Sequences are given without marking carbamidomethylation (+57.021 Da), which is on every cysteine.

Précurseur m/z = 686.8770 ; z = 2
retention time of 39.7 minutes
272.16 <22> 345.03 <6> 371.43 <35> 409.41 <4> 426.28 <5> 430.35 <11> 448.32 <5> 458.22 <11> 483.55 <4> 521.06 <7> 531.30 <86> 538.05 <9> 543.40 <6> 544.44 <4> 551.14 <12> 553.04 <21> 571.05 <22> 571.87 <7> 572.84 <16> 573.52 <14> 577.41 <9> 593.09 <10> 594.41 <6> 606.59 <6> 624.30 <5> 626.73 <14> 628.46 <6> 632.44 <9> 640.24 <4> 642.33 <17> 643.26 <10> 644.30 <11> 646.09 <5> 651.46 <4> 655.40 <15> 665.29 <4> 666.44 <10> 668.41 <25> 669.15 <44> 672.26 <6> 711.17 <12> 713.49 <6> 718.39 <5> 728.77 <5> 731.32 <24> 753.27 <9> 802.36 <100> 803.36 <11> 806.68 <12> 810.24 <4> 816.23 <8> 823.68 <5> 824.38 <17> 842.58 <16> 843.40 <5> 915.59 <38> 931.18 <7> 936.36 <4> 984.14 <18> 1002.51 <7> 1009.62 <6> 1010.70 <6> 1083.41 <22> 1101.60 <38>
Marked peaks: y3+ 371.43; y4+ 531.30; y5+ 644.30; y6+ 731.32; y7+ 802.36; y8+ 915.59; y9+ 1101.60; y11++ 651.46; b4+ 458.22; b6+ 642.33; b8+ 842.58; b9+ 1002.51; y6-H2O+ 713.49; b6-H2O+ 624.30; b8-H2O+ 824.38; a4+ 430.35; a5+ 543.40; b3+ or y2+ 272.16; y7+ 13C 803.36; b8+ 13C 843.40
Sequence: ASLWIASLCVPR
Estimated confidence: 99%
Chemical formula: C62H101N17O16S; Calculated monoisotopic mass: 1371.7333 Da; Backbone bonds with an ion: 8 of 11; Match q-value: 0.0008; From protein: Farnesyl pyrophosphate synthetase, putative (Tb09.160.4300, Q38EX7); Location: 162-173

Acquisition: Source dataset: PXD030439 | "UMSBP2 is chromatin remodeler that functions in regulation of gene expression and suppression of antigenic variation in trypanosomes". Taxonomy: Trypanosoma brucei. Cell lysate passed over TbUMSBP2 affinity column; high-salt eluates separated by SDS-PAGE, bands excised and trypsin-digested; peptides analysed by LC-MS/MS on LTQ Orbitrap. The sample: material: cell lysate; treatment: affinity pull-down with TbUMSBP2 bait; extract: high-salt eluate, SDS-PAGE gel band, tryptic digest. The peptides result from digestion with trypsin. The peptide ions were fragmented by CID; the mass spectrometer was LTQ Orbitrap. The fragment scans are low resolution (about ±0.5 m/z).